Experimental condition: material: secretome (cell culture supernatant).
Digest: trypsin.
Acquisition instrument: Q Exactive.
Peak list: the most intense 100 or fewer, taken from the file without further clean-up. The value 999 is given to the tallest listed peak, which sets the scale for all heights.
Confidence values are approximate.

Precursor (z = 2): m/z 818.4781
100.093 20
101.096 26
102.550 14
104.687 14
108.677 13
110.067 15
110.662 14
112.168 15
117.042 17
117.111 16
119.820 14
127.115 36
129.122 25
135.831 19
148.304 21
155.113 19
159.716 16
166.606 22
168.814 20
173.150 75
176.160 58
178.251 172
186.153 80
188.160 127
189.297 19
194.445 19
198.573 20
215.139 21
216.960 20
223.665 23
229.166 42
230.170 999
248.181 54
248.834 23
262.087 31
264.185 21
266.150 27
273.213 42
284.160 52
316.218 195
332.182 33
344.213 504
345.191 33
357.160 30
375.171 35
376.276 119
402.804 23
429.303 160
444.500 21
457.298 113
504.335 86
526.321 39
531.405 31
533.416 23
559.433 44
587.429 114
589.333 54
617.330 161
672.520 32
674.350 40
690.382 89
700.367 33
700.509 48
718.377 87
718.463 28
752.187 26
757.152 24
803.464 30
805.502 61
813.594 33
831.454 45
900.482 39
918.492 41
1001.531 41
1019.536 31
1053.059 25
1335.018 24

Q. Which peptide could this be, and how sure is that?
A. (+229.16)-NIC(+57.02)TLSTIQK(+229.16) (confident)

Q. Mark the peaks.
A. 376.276 y1, 504.335 y2, 718.463 y4, 805.502 y5, 344.213 b1, 457.298 b2, 617.330 b3, 718.377 b4, 831.454 b5, 918.492 b6, 1019.536 b7, 700.367 b4-H2O, 900.482 b6-H2O, 1001.531 b7-H2O, 316.218 a1, 429.303 a2, 589.333 a3, 690.382 a4, 803.464 a5, 357.160 IC(+57.02)T-H2O internal, 375.171 IC(+57.02)T internal, 230.170 tag ion